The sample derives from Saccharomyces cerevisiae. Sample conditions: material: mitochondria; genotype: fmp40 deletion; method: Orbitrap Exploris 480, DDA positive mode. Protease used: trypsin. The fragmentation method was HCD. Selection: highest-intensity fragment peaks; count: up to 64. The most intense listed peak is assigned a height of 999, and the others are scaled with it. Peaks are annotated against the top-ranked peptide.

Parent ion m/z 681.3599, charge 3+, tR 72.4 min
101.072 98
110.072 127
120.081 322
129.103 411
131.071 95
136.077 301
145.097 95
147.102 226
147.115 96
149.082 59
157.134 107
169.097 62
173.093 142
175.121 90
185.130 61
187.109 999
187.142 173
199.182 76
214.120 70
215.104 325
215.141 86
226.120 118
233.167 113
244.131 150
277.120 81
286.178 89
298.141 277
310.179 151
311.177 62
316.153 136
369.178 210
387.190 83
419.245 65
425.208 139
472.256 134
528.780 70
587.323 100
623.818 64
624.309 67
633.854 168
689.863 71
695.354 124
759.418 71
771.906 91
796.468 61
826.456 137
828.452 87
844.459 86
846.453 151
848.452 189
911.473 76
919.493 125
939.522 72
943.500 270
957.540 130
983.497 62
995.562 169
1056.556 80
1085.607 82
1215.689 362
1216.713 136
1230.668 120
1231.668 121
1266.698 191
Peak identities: 187.109 = a2; 215.104 = b2; 120.081 = imm(F); 136.077 = imm(Y); 298.141 = b3-H2O; 369.178 = b4-H2O; 1266.698 = y11; 848.452 = y7; 633.854 = y11++; 310.179 = y2; 244.131 = int. DK; 173.093 = int. TA; 425.208 = y3; 316.153 = b3; 110.072 = imm(H); 919.493 = y8; 157.134 = int. AI-CO; 145.097 = int. TA-CO; 771.906 = y13++; 286.178 = int. TAI; 828.452 = y14++; 387.190 = b4; 277.120 = int. FE; 1056.556 = y9; 689.863 = y12-NH3++; 528.780 = y9++; 214.120 = int. NV; 419.245 = int. PLHA; 169.097 = int. AP; 185.130 = int. AI
Candidates:
1. DVTAIFEPLHAPNVIDKY [0.99]
Formula: C95H144N22O28
Calculated monoisotopic mass: 2041.0520 Da
Bonds covered: 10 of 17
Source protein: L-lactate dehydrogenase (cytochrome) (CYB2, P00175)
Residues: 137-154
Species: Saccharomyces cerevisiae
Specificity: one end was not made by the enzyme